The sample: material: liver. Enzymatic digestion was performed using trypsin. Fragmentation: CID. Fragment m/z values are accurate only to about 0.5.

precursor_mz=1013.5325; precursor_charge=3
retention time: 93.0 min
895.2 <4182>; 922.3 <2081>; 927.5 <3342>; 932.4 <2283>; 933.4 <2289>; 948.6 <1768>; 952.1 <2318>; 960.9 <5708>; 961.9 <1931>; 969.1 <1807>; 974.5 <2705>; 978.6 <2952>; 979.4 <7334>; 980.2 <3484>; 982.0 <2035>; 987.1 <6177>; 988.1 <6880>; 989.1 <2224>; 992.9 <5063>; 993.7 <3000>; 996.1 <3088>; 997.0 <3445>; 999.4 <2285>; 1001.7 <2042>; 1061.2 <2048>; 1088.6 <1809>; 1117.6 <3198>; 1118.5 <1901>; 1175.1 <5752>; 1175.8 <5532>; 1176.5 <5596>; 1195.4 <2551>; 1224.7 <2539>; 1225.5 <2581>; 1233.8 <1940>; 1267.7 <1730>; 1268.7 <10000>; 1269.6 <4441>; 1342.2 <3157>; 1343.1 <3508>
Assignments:
y17^2	960.9
y20^2 +NSI	1117.6
y21^2 +D	1175.1
y22^2 +V	1224.7
y23^2 +S	1268.7
b19^2	987.1
Possible peptides: {"ELLFSVDNSISQSIGGVILFHETLYQK via the M+1 peak": "low", "ELLFSVDNSISQSIGGVILFHETLYQ(deam)K": "very low", "ELLFSVDNSISQ(deam)SIGGVILFHETLYQK": "very low"}
Neutral mass: 3037.576 Da (M+1 peak)